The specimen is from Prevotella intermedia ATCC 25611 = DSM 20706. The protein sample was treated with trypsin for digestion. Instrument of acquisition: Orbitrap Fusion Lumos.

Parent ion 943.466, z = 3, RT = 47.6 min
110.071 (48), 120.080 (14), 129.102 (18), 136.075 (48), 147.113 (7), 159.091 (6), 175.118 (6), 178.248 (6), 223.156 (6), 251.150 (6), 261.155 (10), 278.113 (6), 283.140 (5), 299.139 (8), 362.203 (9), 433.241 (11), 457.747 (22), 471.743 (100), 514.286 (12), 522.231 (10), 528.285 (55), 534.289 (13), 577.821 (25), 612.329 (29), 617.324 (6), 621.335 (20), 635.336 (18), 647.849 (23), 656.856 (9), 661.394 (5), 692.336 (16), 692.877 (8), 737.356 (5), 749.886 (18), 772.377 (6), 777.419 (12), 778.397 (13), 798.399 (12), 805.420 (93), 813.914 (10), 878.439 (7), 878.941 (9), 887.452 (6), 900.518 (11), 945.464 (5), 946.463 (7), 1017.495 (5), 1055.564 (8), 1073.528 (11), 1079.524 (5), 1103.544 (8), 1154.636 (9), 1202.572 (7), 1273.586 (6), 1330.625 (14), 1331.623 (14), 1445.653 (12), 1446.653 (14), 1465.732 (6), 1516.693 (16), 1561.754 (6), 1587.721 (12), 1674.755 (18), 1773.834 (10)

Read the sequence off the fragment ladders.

Precursor m/z 943.466, charge 3+, neutral mass 2827.376 Da.

Take water plus a proton (19.018) as the start and read the y series from the C-terminus:
y1 147.113: +128.095 = K
y2 261.155: +114.042 = N
y3 362.203: +101.048 = T
y4 433.241: +71.038 = A
y5 534.289: +101.048 = T
y6 635.336: +101.047 = T
y7 798.399: +163.063 = Y
y8 945.464: +147.065 = F
y9 1073.528: +128.064 = Q
y10 1202.572: +129.044 = E
y? 1330.625: +128.053 = a gap consistent with Q, or A + G
y? 1445.653: +115.028 = D
y? 1516.693: +71.040 = A
y? 1587.721: +71.028 = A
y? 1674.755: +87.034 = S
y? 1773.834: +99.079 = V
Last y -> MH+ (whole peptide): 1054.55 = an open gap

b ions: N-terminus first, starting mass one proton (1.007):
b? 522.231: +521.224 = an open gap
b? 692.336: +170.105 = a gap consistent with A + V, or G + L/I
b? 805.420: +113.084 = L/I
b? 1055.564: +250.144 = a gap consistent with H + L/I
b? 1154.636: +99.072 = V

From these steps alone: [521.224][170.105]L[250.144]VSAAD[128.053]EQFYTTATNK. Leu and Ile weigh the same, so both are written L.

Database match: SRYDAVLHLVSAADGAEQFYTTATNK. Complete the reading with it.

SRYD accounts for the 521.224 gap (calc. 521.223).
AV accounts for the 170.105 gap (calc. 170.106).
HL accounts for the 250.144 gap (calc. 250.143).
GA accounts for the 128.053 gap (calc. 128.059).
Peptide mass: 2827.378 Da (calculated).

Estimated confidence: very strong
Labelled peaks: H immonium (110.071), F immonium (120.080), y1-18 (129.102), Y immonium (136.075), y1 (147.113), internal LH-28 (223.156), internal LH (251.150), y2 (261.155), y3 (362.203), y4 (433.241), b8(2+) (471.743), b4 (522.231), b9(2+) (528.285), y5 (534.289), b10(2+) (577.821), b11-18(2+) (612.329), y6-18 (617.324), b11(2+) (621.335), y6 (635.336), b12-18(2+) (647.849), b12(2+) (656.856), b6 (692.336), b14(2+) (749.886), b15(2+) (778.397), y7 (798.399), b7 (805.420), b16(2+) (813.914), b17(2+) (878.439), b17(2+) 13C (878.941), y8 (945.464), b9 (1055.564), y9 (1073.528), b10 (1154.636), y10 (1202.572), y12 (1330.625), y12 13C (1331.623), y13 (1445.653), y13 13C (1446.653), y14 (1516.693), y15 (1587.721), y16 (1674.755), y17 (1773.834)